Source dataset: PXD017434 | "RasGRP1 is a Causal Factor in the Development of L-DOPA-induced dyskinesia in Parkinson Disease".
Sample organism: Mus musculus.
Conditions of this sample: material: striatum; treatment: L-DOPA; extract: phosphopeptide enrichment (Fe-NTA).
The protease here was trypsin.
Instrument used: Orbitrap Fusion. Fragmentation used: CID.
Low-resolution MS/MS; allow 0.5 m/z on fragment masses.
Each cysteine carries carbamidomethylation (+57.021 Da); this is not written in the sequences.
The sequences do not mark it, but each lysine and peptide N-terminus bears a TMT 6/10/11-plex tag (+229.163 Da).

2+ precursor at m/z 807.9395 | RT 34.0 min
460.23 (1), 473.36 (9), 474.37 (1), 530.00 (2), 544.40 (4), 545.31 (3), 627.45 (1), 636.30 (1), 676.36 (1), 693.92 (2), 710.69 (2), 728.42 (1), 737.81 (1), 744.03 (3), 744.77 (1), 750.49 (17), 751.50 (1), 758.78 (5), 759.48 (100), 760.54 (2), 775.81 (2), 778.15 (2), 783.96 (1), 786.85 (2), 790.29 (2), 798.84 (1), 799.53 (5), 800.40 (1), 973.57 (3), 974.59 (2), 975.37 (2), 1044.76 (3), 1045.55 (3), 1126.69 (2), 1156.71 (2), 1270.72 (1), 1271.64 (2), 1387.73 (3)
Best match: DKTS[Phospho]DGPK (prob. 55%); else DKT[Phospho]SDGPK (prob. 15%); else RSPGSPVCRVDR (prob. 5%); else anything else (prob. 25%)
Labelled peaks (top candidate): y2 at 473.36, b6-H3PO4 at 1044.76, y2 13C at 474.37